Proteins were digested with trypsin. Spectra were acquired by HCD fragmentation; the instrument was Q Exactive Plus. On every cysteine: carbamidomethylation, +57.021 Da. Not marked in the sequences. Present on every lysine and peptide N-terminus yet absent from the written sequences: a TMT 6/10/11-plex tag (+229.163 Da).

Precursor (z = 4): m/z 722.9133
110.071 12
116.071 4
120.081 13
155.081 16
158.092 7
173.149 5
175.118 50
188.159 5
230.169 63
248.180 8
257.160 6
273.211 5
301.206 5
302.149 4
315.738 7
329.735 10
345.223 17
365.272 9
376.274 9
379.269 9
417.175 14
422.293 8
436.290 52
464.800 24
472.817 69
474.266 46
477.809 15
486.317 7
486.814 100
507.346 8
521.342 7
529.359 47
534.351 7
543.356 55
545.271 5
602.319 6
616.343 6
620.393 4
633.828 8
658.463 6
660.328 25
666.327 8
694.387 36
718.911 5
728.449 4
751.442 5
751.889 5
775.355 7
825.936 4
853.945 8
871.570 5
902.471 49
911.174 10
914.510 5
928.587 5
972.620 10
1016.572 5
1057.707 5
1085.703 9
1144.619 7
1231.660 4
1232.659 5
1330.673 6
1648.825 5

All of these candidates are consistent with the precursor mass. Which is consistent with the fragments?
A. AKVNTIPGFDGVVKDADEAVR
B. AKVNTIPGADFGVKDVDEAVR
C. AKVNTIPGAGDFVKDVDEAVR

A, sequence AKVNTIPGFDGVVKDADEAVR.

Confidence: confident, 99%
Ion assignments:
  486.814 b5^2
  230.169 whole tag
  543.356 b6^2
  436.290 b4^2
  175.118 y1
  902.471 y15^2
  474.266 y4
  694.387 y11^2
  660.328 y6
  345.223 y3
  155.081 internal PG
  477.809 b5-18^2
  417.175 internal PGFD
  120.081 F immonium
  972.620 b5
  329.735 b2^2
  1085.703 b6
  379.269 b3^2
  853.945 y14^2
  158.092 y1-17
  775.355 y7
  534.351 b6-18^2
  616.343 y9^2
  257.160 y2-17
  658.463 b2
  301.206 b1
  871.570 b4
  273.211 a1
  751.442 b10^2
  1057.707 a6
  302.149 internal PGF
  620.393 b8^2